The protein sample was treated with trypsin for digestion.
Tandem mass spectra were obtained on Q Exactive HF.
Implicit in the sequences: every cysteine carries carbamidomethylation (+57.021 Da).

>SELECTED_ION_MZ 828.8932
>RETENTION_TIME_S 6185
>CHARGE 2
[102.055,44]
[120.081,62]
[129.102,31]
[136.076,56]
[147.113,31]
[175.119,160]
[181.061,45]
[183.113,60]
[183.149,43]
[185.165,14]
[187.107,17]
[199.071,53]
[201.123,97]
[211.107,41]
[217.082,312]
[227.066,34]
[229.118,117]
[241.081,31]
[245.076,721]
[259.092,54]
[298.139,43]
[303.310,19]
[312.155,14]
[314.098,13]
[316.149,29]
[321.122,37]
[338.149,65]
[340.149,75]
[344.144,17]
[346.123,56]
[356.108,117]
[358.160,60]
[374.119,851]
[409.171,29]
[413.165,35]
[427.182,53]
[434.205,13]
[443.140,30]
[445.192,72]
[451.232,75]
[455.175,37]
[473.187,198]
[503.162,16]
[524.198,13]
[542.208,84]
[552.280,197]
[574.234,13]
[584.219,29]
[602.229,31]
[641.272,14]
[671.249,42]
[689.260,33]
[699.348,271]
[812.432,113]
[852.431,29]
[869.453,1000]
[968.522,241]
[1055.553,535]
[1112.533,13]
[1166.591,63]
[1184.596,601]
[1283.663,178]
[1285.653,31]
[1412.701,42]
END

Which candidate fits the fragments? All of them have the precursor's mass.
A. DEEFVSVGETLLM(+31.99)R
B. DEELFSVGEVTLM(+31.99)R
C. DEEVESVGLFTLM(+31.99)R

C, that is, DEEVESVGLFTLM(+31.99)R. Matched b and y ions by option: 7 for A, 8 for B and 17 for C.

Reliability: 90%
Explained peaks:
  102.06 imm E
  120.08 imm F
  175.12 y1
  187.11 int(SV)
  201.12 int(EV-28)
  211.11 int(EV-18)
  217.08 a2
  227.07 b2-18
  229.12 int(EV)
  241.08 int(EE-18)
  245.08 b2
  259.09 int(EE)
  298.14 int(VES-18)
  316.15 int(VES)
  321.12 y2-17
  338.15 y2
  340.15 int(EEV-18)
  346.12 a3
  356.11 b3-18
  358.16 int(EEV)
  374.12 b3
  434.21 y3-17
  445.19 a4
  451.23 y3
  455.18 b4-18
  473.19 b4
  552.28 y4
  574.23 a5
  584.22 b5-18
  602.23 b5
  671.25 b6-18
  689.26 b6
  699.35 y5
  812.43 y6
  852.43 y7-17
  869.45 y7
  968.52 y8
  1055.55 y9
  1166.59 y10-18
  1184.60 y10
  1283.66 y11
  1412.70 y12